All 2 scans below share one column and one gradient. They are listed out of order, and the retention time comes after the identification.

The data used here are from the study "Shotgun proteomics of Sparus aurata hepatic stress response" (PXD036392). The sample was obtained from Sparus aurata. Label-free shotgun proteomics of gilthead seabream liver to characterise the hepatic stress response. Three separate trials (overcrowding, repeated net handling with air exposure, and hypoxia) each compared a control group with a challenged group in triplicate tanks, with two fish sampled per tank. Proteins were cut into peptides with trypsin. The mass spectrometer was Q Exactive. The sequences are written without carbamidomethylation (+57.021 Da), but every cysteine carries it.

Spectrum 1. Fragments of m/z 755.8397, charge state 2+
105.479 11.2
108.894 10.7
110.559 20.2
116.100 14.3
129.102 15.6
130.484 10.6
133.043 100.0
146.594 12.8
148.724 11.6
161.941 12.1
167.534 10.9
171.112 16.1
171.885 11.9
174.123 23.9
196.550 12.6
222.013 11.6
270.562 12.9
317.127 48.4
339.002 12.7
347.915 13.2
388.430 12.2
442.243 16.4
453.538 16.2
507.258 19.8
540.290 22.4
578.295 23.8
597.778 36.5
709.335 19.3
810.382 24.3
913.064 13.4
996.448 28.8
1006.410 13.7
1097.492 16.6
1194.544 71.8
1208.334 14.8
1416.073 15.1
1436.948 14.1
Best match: VGCPTGETMASCLK, almost certain
Matched peaks: 129.102 [a2], 133.043 [imm. C(cam)], 317.127 [b3], 507.258 [y4], 578.295 [y5], 597.778 [y11^2+], 709.335 [y6], 810.382 [y7], 996.448 [y9], 1097.492 [y10], 1194.544 [y11]
tR = 50.3 min

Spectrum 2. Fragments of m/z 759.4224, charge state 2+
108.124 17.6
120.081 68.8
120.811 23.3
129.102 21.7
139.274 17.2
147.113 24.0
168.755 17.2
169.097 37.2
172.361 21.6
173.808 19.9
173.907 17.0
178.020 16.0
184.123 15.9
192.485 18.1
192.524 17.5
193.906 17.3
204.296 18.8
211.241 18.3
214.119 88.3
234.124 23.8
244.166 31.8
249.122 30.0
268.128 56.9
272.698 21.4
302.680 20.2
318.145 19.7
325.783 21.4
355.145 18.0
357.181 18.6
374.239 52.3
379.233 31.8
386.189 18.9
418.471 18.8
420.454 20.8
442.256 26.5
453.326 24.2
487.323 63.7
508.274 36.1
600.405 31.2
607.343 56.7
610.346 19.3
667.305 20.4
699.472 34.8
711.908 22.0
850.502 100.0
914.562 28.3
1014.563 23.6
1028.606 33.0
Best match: VNFENNTVILGGLK, almost certain
Matched peaks: 120.081 [imm. F], 129.102 [y1-H2O], 147.113 [y1], 214.119 [b2], 374.239 [y4], 487.323 [y5], 600.405 [y6], 699.472 [y7], 914.562 [y9], 1028.606 [y10]
tR = 101.1 min